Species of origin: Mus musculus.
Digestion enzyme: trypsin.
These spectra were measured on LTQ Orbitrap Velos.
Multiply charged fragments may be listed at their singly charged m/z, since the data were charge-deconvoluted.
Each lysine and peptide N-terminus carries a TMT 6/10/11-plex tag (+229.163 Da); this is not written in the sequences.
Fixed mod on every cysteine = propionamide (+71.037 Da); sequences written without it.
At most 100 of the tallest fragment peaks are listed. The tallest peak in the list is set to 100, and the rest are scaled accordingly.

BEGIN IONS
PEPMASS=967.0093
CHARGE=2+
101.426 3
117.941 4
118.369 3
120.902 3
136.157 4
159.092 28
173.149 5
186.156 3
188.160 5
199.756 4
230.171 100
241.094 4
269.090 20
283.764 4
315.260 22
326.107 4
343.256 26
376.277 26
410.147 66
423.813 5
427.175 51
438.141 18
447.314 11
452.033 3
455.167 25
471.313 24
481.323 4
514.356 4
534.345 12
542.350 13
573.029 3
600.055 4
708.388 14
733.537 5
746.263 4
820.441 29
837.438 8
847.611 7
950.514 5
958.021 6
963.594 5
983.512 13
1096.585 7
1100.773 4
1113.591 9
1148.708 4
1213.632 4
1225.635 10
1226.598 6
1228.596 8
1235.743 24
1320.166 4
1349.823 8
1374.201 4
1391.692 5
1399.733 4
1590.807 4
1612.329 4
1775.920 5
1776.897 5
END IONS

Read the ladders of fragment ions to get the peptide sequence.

Since the precursor at m/z 967.0093 has charge 2+, its neutral mass is 1932.004 Da.

The y-ion series, read from the C-terminus, with a start of 19.018 (water plus a proton):
y1 376.277: +357.259 = K(+229.16)
y2 447.314: +71.037 = A
y3 534.345: +87.031 = S
y4 708.388: +174.043 = C(+71.04)
y5 837.438: +129.050 = E
y6 950.514: +113.076 = L/I
y7 1113.591: +163.077 = Y
y9 1391.692: +278.101 = possibly D + Y, or F + M
The gap from the last y ion to the whole peptide (MH+) is 541.32, which corresponds to a gap, not read here

Series: b; read from: N-terminus; start: a proton (1.007):
b1 343.256: +342.249 = L/I with the terminal +229.16
b2 471.313: +128.057 = Q
b3 542.350: +71.037 = A
b5 820.441: +278.091 = possibly D + Y, or F + M, or M + M(+15.99)
b6 983.512: +163.071 = Y
b7 1096.585: +113.073 = L/I
b8 1225.635: +129.050 = E

Partial sequence: LQA[278.091]YLECSAK. Mass does not tell L from I, so L stands for either.

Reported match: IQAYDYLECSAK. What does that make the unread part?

278.091: YD, 278.090 by calculation
The peptide's calculated mass is 1932.007 Da.

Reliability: confident, 99%
Peak labels: whole tag = 230.171 | a_1 = 315.260 | b_1 = 343.256 | y_1 = 376.277 | y_2 = 447.314 | b_2 = 471.313 | a_3 = 514.356 | y_3 = 534.345 | b_3 = 542.350 | y_4 = 708.388 | b_5 = 820.441 | y_5 = 837.438 | y_6 = 950.514 | p-H2O++ = 958.021 | b_6 = 983.512 | b_7 = 1096.585 | y_7 = 1113.591 | b_8 = 1225.635 | y_8 = 1228.596 | y_9 = 1391.692